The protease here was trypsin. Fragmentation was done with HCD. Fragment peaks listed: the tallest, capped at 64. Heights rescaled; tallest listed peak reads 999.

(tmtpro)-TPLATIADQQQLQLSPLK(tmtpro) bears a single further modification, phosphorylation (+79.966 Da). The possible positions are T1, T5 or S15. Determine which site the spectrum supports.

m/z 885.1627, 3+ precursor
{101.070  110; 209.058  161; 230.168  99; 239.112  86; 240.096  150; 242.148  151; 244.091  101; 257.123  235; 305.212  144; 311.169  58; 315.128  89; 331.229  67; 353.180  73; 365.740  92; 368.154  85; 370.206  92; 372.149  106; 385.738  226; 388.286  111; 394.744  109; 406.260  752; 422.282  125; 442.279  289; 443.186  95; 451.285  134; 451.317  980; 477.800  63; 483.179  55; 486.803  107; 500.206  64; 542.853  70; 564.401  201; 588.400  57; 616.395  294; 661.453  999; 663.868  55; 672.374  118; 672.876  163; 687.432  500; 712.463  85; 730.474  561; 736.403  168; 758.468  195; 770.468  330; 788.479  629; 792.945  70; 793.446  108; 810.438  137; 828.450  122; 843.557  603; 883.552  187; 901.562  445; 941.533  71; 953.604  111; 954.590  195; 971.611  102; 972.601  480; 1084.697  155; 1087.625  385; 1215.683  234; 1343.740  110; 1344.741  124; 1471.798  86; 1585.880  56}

The assignment to S15 agrees with b5 at 788.479, b6 at 901.562 and b8 at 1087.625, while the assignment to T5 does not. There is a fit between b1 at 406.260, b4 at 687.432 and b5 at 788.479 and S15, and none between b1 at 406.260, b4 at 687.432 and b5 at 788.479 and T1. Position of the modification: S15. Written out: (tmtpro)-TPLATIADQQQLQLS(ph)PLK(tmtpro).

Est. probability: 0.99
Ion assignments: {"y1": 451.317, "y2": 564.401, "y3": 661.453, "y3^2": 331.229, "y4": 828.450, "y5": 941.533, "b1": 406.260, "b3": 616.395, "b4": 687.432, "b5": 788.479, "b6": 901.562, "b7": 972.601, "b8": 1087.625, "b9": 1215.683, "b10": 1343.740, "b11": 1471.798, "y4-98": 730.474, "y4-18": 810.438, "y4-98^2": 365.740, "y5-98": 843.557, "y5-98^2": 422.282, "y6-98": 971.611, "y7-98": 1084.697, "y7-98^2": 542.853, "b5-18": 770.468, "b6-18": 883.552, "b7-18": 954.590, "a3": 588.400, "internal QL": 242.148, "internal DQ": 244.091, "internal QQ": 257.123, "internal ADQ": 315.128, "internal QQL": 370.206, "internal DQQ": 372.149, "internal ADQQ": 443.186, "internal DQQQ": 500.206, "imm(Q)": 101.070, "intact tag": 305.212, "b10 13C": 1344.741}